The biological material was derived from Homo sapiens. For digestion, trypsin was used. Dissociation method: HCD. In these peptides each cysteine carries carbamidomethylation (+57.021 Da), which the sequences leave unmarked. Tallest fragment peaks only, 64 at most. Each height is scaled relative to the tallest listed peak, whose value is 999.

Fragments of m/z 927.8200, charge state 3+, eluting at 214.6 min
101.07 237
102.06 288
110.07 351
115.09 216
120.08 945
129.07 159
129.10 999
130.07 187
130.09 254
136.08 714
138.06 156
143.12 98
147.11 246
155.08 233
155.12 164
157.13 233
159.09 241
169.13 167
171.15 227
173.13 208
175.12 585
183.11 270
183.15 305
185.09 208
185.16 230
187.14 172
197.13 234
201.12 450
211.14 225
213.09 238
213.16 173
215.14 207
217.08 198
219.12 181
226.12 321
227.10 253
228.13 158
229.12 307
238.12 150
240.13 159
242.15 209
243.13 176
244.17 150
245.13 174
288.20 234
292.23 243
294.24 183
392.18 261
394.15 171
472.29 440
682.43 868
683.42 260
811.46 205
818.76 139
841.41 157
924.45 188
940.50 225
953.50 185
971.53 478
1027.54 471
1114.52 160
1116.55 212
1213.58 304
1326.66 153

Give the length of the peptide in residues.
Residues: 25.

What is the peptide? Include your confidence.
* TLNHFDLTN[+0.9840]GVLVESLSEEPLPSLR, firm, 98%

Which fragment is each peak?
102.06 is imm(E), 110.07 is imm(H), 120.08 is imm(F), 175.12 is y1, 187.14 is a2, 197.13 is b2-H2O, 215.14 is b2, 228.13 is y4-NH3++, 288.20 is y2, 472.29 is y4, 682.43 is y6, 811.46 is y7, 841.41 is b7, 924.45 is b8-H2O, 940.50 is y8, 1027.54 is y9, 1114.52 is b10, 1213.58 is b11, 1326.66 is b12

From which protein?
E3 ubiquitin-protein ligase RNF169 (RNF169, Q8NCN4), residues 595 to 619.

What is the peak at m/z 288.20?
m/z 288.20 = y2; the last 2 residues (LR), charge 1+.